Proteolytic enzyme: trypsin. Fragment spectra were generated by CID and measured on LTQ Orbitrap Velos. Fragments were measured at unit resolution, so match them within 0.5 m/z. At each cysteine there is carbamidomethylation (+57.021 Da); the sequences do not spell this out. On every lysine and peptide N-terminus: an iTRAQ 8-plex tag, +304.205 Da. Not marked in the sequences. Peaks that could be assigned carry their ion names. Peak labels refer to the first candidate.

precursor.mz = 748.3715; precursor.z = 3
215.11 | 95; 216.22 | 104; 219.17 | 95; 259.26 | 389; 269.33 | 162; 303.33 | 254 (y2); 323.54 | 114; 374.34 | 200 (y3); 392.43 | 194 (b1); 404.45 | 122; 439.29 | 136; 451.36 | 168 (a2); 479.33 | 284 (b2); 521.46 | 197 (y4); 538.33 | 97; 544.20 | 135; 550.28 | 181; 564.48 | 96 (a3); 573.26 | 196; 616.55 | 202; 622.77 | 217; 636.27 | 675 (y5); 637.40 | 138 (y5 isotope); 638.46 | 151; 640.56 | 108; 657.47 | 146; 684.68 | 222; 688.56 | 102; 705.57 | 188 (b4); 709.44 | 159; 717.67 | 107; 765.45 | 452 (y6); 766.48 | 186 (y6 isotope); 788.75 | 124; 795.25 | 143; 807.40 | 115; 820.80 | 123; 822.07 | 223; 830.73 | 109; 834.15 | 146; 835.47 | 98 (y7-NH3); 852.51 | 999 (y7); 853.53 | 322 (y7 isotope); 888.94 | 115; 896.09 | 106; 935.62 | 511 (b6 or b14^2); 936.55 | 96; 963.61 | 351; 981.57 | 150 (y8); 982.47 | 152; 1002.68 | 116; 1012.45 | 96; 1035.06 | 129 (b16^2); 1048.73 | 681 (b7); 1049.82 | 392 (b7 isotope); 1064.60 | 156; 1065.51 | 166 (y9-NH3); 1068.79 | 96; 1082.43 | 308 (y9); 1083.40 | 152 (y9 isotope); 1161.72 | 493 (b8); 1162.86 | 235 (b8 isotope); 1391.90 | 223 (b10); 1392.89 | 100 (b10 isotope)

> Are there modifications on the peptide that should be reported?
Yes - oxidation on M14.

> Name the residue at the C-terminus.
R (arginine).

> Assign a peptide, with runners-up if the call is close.
SSLLDDLLTESEDM(+15.99)AQR
Probability correct: 99%

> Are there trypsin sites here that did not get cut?
Zero missed sites.

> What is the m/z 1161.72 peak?
The ion observed at m/z 1161.72 is b8. It represents the first 8 residues (SSLLDDLL), charge 1+.

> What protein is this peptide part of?
Dynamin-1-like protein (Dnm1l, O35303, Rattus norvegicus), residues 712 to 728.